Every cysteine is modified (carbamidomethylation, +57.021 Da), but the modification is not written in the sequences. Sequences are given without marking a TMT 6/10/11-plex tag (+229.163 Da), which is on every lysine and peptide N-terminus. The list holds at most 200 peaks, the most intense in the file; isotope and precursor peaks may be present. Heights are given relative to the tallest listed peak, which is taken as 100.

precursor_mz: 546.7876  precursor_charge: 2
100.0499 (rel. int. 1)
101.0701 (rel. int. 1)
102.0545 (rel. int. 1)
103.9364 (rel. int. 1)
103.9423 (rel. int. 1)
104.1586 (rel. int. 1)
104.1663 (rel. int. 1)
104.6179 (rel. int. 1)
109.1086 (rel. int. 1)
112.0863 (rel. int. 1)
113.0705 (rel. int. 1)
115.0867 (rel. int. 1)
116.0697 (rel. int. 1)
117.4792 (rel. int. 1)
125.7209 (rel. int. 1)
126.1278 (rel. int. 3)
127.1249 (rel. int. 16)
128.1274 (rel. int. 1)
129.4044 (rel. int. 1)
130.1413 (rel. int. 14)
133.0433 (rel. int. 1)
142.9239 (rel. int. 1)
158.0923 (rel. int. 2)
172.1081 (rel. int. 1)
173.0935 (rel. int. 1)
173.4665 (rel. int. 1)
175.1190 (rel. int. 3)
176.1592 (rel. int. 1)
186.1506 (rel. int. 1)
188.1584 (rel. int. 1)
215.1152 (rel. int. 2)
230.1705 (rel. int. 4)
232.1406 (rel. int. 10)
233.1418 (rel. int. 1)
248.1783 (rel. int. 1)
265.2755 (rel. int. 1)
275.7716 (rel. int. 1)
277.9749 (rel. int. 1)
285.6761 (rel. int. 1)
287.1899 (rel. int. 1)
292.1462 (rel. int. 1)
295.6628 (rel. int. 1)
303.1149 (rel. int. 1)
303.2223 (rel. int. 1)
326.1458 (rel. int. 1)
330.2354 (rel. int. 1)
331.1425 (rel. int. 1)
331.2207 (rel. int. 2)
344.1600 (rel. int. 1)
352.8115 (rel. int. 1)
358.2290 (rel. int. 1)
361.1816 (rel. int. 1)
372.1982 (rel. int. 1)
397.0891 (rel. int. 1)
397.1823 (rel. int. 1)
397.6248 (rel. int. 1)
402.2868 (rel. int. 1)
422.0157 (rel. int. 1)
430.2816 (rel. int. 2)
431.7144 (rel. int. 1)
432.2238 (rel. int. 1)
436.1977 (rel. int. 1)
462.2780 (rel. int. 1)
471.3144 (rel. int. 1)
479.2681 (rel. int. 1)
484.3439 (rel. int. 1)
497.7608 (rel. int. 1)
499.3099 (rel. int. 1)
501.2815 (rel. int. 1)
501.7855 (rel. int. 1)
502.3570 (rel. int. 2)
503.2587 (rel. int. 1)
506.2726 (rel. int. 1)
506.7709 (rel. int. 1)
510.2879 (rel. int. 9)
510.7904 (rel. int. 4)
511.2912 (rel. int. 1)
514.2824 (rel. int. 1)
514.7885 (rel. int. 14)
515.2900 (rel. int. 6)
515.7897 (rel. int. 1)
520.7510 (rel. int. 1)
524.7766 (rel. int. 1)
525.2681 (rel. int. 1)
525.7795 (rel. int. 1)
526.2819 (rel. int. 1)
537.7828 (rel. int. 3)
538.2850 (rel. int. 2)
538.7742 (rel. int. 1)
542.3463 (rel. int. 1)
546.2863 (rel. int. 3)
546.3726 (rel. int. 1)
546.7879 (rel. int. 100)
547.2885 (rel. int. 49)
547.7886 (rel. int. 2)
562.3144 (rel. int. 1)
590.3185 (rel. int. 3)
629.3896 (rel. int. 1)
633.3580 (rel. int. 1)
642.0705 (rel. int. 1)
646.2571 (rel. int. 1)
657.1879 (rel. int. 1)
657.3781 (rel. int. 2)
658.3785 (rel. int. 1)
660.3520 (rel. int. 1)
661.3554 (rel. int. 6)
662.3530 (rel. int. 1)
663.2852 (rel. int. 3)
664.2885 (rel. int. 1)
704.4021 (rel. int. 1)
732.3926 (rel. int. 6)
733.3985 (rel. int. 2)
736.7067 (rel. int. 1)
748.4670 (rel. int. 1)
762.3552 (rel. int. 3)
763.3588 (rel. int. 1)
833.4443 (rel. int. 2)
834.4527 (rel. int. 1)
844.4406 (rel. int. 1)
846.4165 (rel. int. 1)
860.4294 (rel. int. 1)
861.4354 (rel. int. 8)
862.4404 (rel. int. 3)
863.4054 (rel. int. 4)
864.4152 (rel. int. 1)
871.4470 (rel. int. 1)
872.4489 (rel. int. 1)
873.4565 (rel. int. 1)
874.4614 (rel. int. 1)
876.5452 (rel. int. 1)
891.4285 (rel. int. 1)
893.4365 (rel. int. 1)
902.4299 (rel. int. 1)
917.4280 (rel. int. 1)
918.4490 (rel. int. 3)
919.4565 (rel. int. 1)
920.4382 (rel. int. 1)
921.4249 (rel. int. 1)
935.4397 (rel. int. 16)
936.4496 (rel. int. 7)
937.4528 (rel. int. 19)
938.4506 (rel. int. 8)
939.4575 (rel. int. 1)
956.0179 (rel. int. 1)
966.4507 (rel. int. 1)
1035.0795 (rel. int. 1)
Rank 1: TVCAAEGR
Assignment confidence: 99%
Modifications: only the fixed ones; Chemical formula: C41[13C]4H78N13[15N]O15S; Calculated monoisotopic mass: 1091.5596 Da; Precursor error: +0.9 ppm; Matched intensity: 65%; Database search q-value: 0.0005; Protein match: Pyruvate kinase (CHLRE_05g234700v5, A0A2K3DST4); Residues: 1860-1867; Species: Chlamydomonas reinhardtii; Order taken from the database: none
Ion assignments:
y1 +R	175.1190
y2 +G	232.1406
y3 +E	361.1816
y4 +A	432.2238
y5 +A	503.2587
y6 +C	663.2852
y7 +V	762.3552
b1 +T	331.2207
b2 +V	430.2816
b3 +C	590.3185
b4 +A	661.3554
b5 +A	732.3926
b6 +E	861.4354
b7 +G	918.4490
y1-NH3	158.0923
y2-NH3	215.1152
y3-NH3	344.1600
y6-NH3	646.2571
a1	303.2223
a2	402.2868
a3	562.3144
a4	633.3580
a5	704.4021
a6	833.4443
precursor-H2O++	537.7828
precursor++	546.7879
internal CAA	303.1149
internal VCA	331.1425
imm. E	102.0545
imm. R-NH3	112.0863
imm. C(cam)	133.0433
tag ion	230.1705
tag reporter	126.1278
tag reporter	127.1249
tag reporter	128.1274
tag reporter	130.1413
y2 13C	233.1418
precursor-H2O++ 13C	538.2850
precursor++ 13C	547.2885
precursor++ 13C2	547.7886
b4 13C	662.3530
y6 13C	664.2885
b5 13C	733.3985
y7 13C	763.3588
a6 13C	834.4527
b6 13C	862.4404
b7 13C	919.4565

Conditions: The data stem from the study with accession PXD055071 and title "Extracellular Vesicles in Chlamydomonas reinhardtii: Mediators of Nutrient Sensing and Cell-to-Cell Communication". Derived from Chlamydomonas reinhardtii. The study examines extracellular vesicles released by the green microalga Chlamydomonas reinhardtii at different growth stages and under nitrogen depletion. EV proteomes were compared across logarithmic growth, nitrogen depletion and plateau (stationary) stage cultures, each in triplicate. Recorded for this sample: material: extracellular vesicles from culture medium. Proteolytic enzyme: trypsin. Fragmentation: HCD; instrument: Orbitrap Fusion.